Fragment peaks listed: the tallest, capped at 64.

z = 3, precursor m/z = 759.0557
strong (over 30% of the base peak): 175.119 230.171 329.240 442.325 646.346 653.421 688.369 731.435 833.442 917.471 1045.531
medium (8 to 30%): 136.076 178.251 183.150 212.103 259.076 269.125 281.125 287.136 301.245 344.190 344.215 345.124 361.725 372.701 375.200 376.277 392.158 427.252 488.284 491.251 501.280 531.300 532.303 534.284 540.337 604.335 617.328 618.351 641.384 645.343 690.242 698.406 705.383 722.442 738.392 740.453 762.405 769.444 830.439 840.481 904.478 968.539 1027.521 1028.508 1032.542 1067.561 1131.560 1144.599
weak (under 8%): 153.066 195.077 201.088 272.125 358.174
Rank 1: (tmt)-VLPNSM(ox)EDVQSAAAELAER - near certain
Molecular formula: C92[13C]4H160N25[15N]O35S
Theoretical neutral mass: 2274.1365 Da
Share of listed intensity explained: 49%
Measured neutral mass: 2274.145 Da
What each peak is: y1 at 175.119; y3 at 375.200; y4 at 488.284; y5 at 617.328; y6 at 688.369; y8 at 830.439; y9 at 917.471; y10 at 1045.531; y11 at 1144.599; b1 at 329.240; b2 at 442.325; b4 at 653.421; b5 at 740.453; b8 at 1131.560; y2-NH3 at 287.136; y3-NH3 at 358.174; y10-H2O at 1027.521; y10-NH3 at 1028.508; b5-H2O at 722.442; b8-CH4SO at 1067.561; a1 at 301.245; int. AE at 201.088; int. PN at 212.103; int. AAE at 272.125; int. PNSM(ox)ED at 690.242; tag ion at 230.171

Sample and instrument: Derived from Desulfitobacterium hafniense DCB-2. Experimental condition: strain: DCB-2; material: cells; extract: OFF-Gel peptide fraction; fraction: 01. The digestion used trypsin. Spectra were acquired by HCD fragmentation; the instrument was Orbitrap Fusion Lumos.